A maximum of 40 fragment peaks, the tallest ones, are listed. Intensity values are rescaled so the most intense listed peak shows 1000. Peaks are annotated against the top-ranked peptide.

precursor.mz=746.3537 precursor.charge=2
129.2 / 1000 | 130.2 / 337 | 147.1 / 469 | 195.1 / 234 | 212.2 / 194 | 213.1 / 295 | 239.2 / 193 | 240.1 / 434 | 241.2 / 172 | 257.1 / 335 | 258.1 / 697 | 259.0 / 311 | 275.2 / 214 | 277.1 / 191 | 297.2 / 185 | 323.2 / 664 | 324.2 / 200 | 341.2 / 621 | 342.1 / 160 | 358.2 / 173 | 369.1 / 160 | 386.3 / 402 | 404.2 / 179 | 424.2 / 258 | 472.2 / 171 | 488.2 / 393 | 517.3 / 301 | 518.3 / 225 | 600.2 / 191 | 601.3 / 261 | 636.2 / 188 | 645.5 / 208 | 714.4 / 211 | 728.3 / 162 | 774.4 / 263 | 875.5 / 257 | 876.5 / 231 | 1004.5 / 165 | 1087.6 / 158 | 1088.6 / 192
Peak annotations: 129.2 y1-H2O, 147.1 y1, 195.1 b2-H2O, 213.1 b2, 257.1 y2-H2O, 258.1 y2-NH3, 275.2 y2, 323.2 b3-H2O, 341.2 b3, 404.2 y3, 488.2 b4, 517.3 y4, 600.2 b5-NH3, 645.5 y5, 774.4 y6, 875.5 y7, 1004.5 y8, 1088.6 b9
Candidate: (pyro)-QTQM(ox)ETEKLEQK - 0.99
Mods: cyclisation to pyroglutamate on the N-terminus and oxidation on M4; Formula: C61H102N16O25S; Mass error: +0.4 ppm; Matched intensity: 57%; Protein match: Presequence protease, mitochondrial (Pitrm1, Q8K411); Residues: 514-525; Taxon: Mus musculus; Order not shown by the fragments: Q1-T2

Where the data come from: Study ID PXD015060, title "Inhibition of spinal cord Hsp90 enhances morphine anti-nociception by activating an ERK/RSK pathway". The sample was prepared from Mus musculus. Sample conditions: material: spinal cord lysate; extract: SDS-PAGE gel slice, in-gel trypsin digest. These spectra were measured on Orbitrap Fusion Lumos. Fragment masses are of low resolution, good to about 0.5 m/z.